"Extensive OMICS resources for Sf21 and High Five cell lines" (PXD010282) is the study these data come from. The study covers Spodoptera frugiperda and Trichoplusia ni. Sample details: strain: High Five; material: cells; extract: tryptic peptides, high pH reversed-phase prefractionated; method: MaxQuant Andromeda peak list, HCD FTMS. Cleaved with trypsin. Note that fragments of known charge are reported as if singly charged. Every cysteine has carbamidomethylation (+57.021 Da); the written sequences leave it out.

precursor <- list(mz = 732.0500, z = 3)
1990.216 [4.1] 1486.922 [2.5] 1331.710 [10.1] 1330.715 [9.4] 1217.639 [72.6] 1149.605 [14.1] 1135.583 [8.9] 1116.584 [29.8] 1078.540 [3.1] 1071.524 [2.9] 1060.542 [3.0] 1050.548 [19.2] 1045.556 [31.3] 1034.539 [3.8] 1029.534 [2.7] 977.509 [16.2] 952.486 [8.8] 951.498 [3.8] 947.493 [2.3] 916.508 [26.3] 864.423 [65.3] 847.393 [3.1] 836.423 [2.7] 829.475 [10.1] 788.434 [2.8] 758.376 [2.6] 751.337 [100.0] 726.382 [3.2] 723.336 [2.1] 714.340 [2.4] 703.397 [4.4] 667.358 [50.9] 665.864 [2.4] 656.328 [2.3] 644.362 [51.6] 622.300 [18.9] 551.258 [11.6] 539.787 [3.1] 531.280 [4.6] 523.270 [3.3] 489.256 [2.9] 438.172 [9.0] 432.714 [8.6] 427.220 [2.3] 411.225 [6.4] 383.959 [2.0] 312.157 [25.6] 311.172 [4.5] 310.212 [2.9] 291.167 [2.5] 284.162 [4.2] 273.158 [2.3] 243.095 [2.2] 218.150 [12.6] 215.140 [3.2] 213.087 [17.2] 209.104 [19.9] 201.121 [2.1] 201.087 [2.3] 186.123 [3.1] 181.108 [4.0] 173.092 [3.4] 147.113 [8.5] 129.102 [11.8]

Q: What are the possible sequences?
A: HANDLAEIITAESGKPLSEAK
P(correct): 0.99

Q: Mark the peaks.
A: 129.102 = y(1)-H2O, 147.113 = y(1), 173.092 = int TA, 181.108 = a(2), 186.123 = int GK, 201.087 = int AE, 201.121 = y(2)-NH3, 209.104 = b(2), 215.140 = int IT, 218.150 = y(2), 273.158 = int SGK, 427.220 = int PLSE, 432.714 = b(8)++, 438.172 = b(4), 489.256 = b(9)++, 539.787 = b(10)++, 551.258 = b(5), 622.300 = b(6), 644.362 = y(6), 665.864 = y(13)++, 726.382 = prec-NH3+++, 751.337 = b(7), 829.475 = y(8), 836.423 = a(8), 847.393 = b(8)-NH3, 864.423 = b(8), 916.508 = y(9), 977.509 = b(9), 1045.556 = y(10), 1060.542 = b(10)-H2O, 1078.540 = b(10), 1116.584 = y(11), 1149.605 = b(11), 1217.639 = y(12), 1330.715 = y(13), 1331.710 = y(13) iso1

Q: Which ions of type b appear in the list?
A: b2, b4, b5, b6, b7, b8, b9, b10 and b11.